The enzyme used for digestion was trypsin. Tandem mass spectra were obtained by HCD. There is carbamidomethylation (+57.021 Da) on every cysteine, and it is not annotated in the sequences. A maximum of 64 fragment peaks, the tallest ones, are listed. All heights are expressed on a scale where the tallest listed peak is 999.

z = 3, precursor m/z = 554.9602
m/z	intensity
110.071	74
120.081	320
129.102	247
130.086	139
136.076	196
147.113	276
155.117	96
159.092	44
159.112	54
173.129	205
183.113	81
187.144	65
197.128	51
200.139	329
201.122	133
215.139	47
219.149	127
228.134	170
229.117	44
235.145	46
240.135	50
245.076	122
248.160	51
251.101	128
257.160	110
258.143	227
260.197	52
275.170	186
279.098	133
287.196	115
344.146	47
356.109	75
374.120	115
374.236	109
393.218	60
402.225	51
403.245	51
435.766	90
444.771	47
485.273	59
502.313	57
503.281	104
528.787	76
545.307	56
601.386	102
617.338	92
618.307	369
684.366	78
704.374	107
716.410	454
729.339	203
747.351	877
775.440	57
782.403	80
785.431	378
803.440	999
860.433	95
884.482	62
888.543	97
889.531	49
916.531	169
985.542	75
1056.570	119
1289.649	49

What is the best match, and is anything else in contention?
VFRVVDSIEDEVQK
Match probability: 0.99

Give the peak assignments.
y1 = 147.113, y2 = 275.170, y3 = 374.236, y4 = 503.281, y5 = 618.307, y6 = 747.351, y7 = 860.433, y13^2 = 782.403, b3 = 403.245, b4 = 502.313, b5 = 601.386, b6 = 716.410, b7 = 803.440, b7^2 = 402.225, b8 = 916.531, b11 = 1289.649, y1-H2O = 129.102, y1-NH3 = 130.086, y2-H2O = 257.160, y2-NH3 = 258.143, y4-H2O = 485.273, y6-H2O = 729.339, b7-H2O = 785.431, b7-H2O^2 = 393.218, a2 = 219.149, a7 = 775.440, internal SI-CO = 173.129, internal SI-H2O = 183.113, internal VQ-CO = 200.139, internal SI = 201.122, internal VQ = 228.134, internal EV = 229.117, internal ED = 245.076, internal DEV = 344.146, internal EDE-H2O = 356.109, internal EDE = 374.120, imm. F = 120.081

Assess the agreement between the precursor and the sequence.
Using the theoretical m/z of 554.9614, one obtains an error of -2.2 ppm.

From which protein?
Phenylalanine--tRNA ligase alpha subunit (Farsa, Q8C0C7, Mus musculus), residues 125 to 138; number of other genes with the same peptide: 1.

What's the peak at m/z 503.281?
Peak m/z 503.281 -> y4: the last 4 residues (EVQK), charge 1+.